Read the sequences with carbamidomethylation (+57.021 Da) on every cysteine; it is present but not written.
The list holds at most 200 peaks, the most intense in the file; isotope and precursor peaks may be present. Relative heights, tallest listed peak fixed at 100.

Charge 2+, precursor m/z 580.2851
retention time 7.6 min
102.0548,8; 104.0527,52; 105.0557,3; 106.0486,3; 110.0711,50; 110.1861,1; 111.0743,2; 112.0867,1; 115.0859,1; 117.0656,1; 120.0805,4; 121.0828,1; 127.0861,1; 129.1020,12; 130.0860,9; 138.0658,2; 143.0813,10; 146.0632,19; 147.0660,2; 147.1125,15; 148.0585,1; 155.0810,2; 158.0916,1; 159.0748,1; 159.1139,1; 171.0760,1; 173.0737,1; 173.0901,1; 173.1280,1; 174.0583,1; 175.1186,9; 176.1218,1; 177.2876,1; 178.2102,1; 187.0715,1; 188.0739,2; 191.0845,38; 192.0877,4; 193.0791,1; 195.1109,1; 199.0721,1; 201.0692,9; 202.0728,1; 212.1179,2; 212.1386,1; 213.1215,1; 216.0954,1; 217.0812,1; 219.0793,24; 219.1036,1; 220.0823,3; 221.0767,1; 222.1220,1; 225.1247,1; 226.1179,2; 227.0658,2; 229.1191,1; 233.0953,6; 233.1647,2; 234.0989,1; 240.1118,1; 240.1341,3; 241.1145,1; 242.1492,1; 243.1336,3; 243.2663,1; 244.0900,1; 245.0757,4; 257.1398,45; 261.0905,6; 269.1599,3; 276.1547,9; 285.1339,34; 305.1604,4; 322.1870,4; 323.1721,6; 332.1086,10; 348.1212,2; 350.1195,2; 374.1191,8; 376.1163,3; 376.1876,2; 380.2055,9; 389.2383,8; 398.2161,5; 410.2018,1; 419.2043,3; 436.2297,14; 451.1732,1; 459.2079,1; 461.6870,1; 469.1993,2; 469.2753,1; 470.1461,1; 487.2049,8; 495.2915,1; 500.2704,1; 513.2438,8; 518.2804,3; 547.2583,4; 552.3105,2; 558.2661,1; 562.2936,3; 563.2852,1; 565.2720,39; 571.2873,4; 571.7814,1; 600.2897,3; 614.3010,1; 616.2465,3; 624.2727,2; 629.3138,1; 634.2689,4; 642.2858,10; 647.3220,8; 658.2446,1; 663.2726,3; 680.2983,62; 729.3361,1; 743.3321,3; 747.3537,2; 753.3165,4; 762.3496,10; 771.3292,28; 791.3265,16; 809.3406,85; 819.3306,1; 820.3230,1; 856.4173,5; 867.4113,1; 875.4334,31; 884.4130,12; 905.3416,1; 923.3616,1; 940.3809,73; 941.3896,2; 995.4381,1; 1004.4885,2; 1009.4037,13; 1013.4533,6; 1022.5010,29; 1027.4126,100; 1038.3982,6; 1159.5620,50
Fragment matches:
102.0548 immonium E
110.0711 immonium H
111.0743 immonium H iso1
120.0805 immonium F
121.0828 immonium F iso1
129.1020 y1-H2O
130.0860 y1-NH3
147.1125 y1
257.1398 a2
276.1547 y2
285.1339 b2
374.1191 int. DEE
376.1876 int. FID
380.2055 b3-H2O
389.2383 y3
398.2161 b3
487.2049 int. IDEE
500.2704 y4-H2O
513.2438 b4
518.2804 y4
624.2727 b5-H2O
629.3138 y5-H2O
642.2858 b5
647.3220 y5
743.3321 a6
753.3165 b6-H2O
762.3496 y6
771.3292 b6
856.4173 a7
875.4334 y7
884.4130 b7
995.4381 b8-H2O
1004.4885 y8-H2O
1013.4533 b8
1022.5010 y8
1159.5620 p
Candidate sequences:
* HFIDEELEK: 99%
Modified residues: none
Precursor mass error: -0.0 ppm
Share of listed intensity explained: 38%
Cleavages seen: 8 of 8
Observed mass: 1158.556 Da
Order taken from the database: none

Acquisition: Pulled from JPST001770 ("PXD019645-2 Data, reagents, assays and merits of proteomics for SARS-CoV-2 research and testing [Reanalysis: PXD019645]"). The proteins had been digested by trypsin. For these measurements the instrument was Orbitrap Fusion Lumos.